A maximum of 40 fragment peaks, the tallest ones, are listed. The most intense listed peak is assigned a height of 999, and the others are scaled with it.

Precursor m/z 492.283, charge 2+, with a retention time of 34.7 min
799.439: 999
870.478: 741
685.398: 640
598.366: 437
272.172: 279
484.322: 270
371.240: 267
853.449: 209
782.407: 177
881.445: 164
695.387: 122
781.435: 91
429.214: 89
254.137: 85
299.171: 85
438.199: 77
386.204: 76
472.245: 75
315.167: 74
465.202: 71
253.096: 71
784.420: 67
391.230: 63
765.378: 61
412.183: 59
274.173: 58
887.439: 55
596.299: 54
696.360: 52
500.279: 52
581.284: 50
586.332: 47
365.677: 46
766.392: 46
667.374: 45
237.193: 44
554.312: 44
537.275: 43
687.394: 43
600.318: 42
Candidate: IANSNLVPR (prob. 99%)
Mods: none; Formula: C42H74N14O13; Backbone bonds with an ion: 7 of 8; Protein match: Urocanate hydratase (hutU, B8H2R9); Residues: 101-109; Organism: Caulobacter vibrioides; Observed mass: 982.551 Da; Specificity: one end was not made by the enzyme
Assigned peaks: y2 at 272.172, b3 at 299.171, int SNL at 315.167, y3 at 371.240, b4 at 386.204, y4 at 484.322, b6-NH3 at 596.299, y5 at 598.366, y6 at 685.398, y7-H2O at 781.435, y7 at 799.439, y8-NH3 at 853.449, y8 at 870.478

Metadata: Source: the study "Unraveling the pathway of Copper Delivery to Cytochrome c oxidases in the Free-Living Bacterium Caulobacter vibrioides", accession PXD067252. The material is from Caulobacter vibrioides NA1000. Recorded for this sample: strain: NA1000; material: whole cells. Proteins were cut into peptides with trypsin. Spectra were acquired on timsTOF Pro.